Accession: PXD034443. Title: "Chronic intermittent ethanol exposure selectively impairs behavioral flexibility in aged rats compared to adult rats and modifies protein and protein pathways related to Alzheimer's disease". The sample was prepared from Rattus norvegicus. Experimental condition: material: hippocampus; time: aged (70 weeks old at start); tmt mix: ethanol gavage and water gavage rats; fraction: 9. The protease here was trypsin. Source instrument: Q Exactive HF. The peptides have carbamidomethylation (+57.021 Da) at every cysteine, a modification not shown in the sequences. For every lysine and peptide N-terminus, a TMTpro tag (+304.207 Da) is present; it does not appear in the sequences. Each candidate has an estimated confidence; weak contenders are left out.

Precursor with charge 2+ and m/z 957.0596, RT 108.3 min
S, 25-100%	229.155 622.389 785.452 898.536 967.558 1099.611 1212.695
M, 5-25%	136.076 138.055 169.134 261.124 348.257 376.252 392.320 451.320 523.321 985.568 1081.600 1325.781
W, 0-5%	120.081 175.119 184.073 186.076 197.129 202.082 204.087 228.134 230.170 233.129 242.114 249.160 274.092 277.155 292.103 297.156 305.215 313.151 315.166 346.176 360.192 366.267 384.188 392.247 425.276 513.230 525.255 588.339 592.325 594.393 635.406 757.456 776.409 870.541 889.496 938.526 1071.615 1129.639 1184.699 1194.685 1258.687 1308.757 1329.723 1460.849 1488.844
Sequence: AFVYLSNLLYPVPL (confidence 99%)
Modifications: only the fixed ones
Chemical formula: C89[13C]7H146N16[15N]2O22
Calculated monoisotopic mass: 1912.1035 Da
Error: +0.6 ppm
Matched intensity: 90%
Cleavages seen: 11 of 13
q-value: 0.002
Precursor neutral mass: 1912.105 Da
Specificity: one end was not made by the enzyme
Peak labels: 120.081 imm F, 136.076 imm Y, 169.134 internal PV-CO, 184.073 internal SN-H2O, 197.129 internal PV, 202.082 internal SN, 228.134 internal NL, 229.155 y2, 233.129 internal YP-CO, 249.160 internal YL-CO, 261.124 internal YP, 277.155 internal YL, 297.156 internal LSN-H2O, 305.215 intact tag, 315.166 internal LSN, 348.257 a1, 360.192 internal YPV, 376.252 b1, 425.276 y4, 523.321 b2, 588.339 y5, 594.393 a3, 622.389 b3, 757.456 a4, 785.452 b4, 870.541 a5, 898.536 b5, 967.558 b6-H2O, 985.568 b6, 1071.615 a7, 1081.600 b7-H2O, 1099.611 b7, 1184.699 a8, 1194.685 b8-H2O, 1212.695 b8, 1308.757 b9-NH3, 1325.781 b9, 1460.849 a10, 1488.844 b10